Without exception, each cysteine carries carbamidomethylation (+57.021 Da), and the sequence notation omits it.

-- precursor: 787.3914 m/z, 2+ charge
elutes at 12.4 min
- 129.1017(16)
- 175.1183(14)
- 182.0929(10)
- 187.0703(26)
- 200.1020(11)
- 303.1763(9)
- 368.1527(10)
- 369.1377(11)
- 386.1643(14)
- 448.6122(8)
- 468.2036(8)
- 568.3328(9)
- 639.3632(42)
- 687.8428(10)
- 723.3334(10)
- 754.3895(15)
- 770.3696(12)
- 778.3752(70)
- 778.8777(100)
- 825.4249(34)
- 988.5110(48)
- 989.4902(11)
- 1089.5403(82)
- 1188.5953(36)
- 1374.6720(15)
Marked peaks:
ion	m/z
y1	175.1183
b2-H2O	182.0929
int GE	187.0703
b2	200.1020
y2	303.1763
b4-H2O	368.1527
b4-NH3	369.1377
b4	386.1643
b5-NH3	468.2036
y4	568.3328
y5	639.3632
y12++	687.8428
y6	754.3895
prec-H2O++	778.3752
prec-NH3++	778.8777
y7	825.4249
y8	988.5110
y9	1089.5403
y10	1188.5953
y12	1374.6720
Peptide: QAGEVTYADAHKQR
Estimated confidence: 0.99
Molecular formula: C66H104N22O23
Calculated monoisotopic mass: 1572.7645 Da
Precursor mass error: +2.4 ppm
Explained intensity: 91%
Bonds covered: 10 of 13
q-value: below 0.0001
Residues the ladder does not order: Q1-A2, G3-E4, H11-K12

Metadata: Organism of origin: Nasonia vitripennis. Enzyme: trypsin. Data acquired on Q Exactive HF.